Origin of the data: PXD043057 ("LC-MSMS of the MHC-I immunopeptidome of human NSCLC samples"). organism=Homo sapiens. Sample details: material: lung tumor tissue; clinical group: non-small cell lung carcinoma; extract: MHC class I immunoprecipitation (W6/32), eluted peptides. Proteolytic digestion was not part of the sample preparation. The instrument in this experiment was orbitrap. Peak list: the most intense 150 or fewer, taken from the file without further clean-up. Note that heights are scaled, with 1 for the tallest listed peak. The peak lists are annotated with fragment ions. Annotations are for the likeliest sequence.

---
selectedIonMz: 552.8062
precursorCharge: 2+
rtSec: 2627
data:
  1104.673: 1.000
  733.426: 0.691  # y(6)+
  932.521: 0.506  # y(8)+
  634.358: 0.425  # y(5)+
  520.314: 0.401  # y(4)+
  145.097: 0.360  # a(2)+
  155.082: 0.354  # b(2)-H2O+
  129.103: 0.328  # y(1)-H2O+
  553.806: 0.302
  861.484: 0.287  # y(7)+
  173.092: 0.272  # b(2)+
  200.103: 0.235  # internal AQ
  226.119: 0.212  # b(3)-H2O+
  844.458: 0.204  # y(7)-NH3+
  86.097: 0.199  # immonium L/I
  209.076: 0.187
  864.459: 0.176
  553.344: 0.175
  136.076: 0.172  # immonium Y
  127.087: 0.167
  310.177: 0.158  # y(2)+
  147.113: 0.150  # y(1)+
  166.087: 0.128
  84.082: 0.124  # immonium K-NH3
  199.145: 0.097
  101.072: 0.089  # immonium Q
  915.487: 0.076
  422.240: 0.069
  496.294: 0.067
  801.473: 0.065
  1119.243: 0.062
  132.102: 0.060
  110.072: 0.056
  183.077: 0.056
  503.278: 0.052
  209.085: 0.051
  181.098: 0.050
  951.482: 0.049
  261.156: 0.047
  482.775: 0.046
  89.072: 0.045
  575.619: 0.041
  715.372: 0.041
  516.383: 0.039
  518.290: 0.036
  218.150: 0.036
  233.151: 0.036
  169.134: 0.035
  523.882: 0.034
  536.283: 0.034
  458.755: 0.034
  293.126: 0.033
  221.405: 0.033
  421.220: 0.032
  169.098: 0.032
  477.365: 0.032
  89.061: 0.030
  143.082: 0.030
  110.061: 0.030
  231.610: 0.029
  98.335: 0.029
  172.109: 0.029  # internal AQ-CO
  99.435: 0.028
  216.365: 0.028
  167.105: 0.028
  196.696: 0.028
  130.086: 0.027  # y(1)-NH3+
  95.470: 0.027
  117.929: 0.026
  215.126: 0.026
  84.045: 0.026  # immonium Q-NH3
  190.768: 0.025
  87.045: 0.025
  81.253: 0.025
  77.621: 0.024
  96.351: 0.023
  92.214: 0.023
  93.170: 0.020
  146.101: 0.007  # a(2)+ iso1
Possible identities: {"ATAQVNPLYK": 0.99}
Molecular formula: C50H81N13O15 | Calculated monoisotopic mass: 1103.5975 Da | Precursor error: +0.3 ppm | Intensity explained: 56% | Bond coverage: 7 of 9 | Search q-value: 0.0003 | Protein: Suppressor of cytokine signaling 5 (SOCS5, O75159) | Location: 289-298 | Species: Homo sapiens | Observed mass: 1103.598 Da